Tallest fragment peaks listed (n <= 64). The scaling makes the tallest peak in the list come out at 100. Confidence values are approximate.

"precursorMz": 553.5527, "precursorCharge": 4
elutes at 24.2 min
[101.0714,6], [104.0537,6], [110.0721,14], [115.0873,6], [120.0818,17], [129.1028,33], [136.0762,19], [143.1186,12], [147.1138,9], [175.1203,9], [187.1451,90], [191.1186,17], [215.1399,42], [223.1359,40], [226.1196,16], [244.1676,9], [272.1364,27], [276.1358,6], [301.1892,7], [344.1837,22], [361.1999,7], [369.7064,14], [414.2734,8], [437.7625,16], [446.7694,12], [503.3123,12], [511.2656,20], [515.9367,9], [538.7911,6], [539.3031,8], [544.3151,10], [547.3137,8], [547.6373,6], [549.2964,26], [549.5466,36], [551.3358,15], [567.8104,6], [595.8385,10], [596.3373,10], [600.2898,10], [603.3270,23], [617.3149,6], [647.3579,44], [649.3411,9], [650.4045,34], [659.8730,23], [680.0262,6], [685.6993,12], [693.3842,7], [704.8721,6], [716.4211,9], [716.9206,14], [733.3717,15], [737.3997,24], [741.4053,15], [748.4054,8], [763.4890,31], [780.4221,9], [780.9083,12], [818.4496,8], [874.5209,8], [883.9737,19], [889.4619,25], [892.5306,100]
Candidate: RDPVNRPADLAIYIGDNRR (firm, 99%)
Modified residues: none; Molecular formula: C94H155N33O29; Calculated mass: 2210.1668 Da; Precursor error: +6.7 ppm; Bond coverage: 11 of 18; From protein: 3-beta hydroxysteroid dehydrogenase (C3Y92_03595, A0A4P6HIW9)
Ion assignments:
136.0762	immonium Y
175.1203	y1
223.1359	y3 2+
226.1196	b4-NH3 2+
272.1364	b2
369.7064	b6 2+
511.2656	b9 2+
539.3031	y9 2+
549.2964	parent-NH3 4+
549.5466	parent-NH3 4+ iso1
567.8104	b10 2+
595.8385	y10 2+
596.3373	y10 2+ iso1
600.2898	y5-NH3
603.3270	b11 2+
617.3149	y5
647.3579	y17 3+
659.8730	b12 2+
685.6993	y18 3+
737.3997	y13 2+
741.4053	b13 2+
883.9737	b16 2+
889.4619	b8-NH3

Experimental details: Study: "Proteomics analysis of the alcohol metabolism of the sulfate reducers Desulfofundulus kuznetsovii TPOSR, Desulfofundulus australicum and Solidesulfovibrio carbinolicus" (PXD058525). Conditions of this sample: material: cells; genotype: wild type; treatment: electron donor: methanol; dose: 20 mM; medium: sulfate basal medium with cobalt and vitamin B12; time: mid-exponential phase. The digestion used trypsin. How were the spectra acquired? On Orbitrap Exploris 480, using HCD.